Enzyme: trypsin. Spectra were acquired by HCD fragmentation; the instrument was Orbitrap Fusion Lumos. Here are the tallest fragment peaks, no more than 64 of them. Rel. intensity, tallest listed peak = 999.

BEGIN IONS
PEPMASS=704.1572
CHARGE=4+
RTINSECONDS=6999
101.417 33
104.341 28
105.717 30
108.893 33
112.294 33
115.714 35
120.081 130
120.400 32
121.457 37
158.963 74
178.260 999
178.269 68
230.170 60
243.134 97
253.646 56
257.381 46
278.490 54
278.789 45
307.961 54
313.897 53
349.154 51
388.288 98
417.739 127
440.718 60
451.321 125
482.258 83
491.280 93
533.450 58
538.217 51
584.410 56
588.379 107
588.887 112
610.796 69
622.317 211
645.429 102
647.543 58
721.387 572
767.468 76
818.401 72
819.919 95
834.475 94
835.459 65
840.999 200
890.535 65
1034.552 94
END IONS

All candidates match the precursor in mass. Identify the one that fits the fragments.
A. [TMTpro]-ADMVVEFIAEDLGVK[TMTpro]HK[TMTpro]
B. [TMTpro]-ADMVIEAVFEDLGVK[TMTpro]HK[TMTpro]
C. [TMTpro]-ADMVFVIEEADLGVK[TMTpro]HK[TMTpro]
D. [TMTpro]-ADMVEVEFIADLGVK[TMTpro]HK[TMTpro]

Answer B: [TMTpro]-ADMVIEAVFEDLGVK[TMTpro]HK[TMTpro]. Matching b and y ions: 8 for A, 12 for B, 7 for C and 7 for D.

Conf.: 0.99
Annotated peaks:
imm. F 120.081
internal IE 243.134
y1 451.321
b2 491.280
y2 588.379
y5²⁺ 588.887
b3 622.317
y6²⁺ 645.429
b4 721.387
y8²⁺ 767.468
b5 834.475
y9²⁺ 840.999
y10²⁺ 890.535
b7 1034.552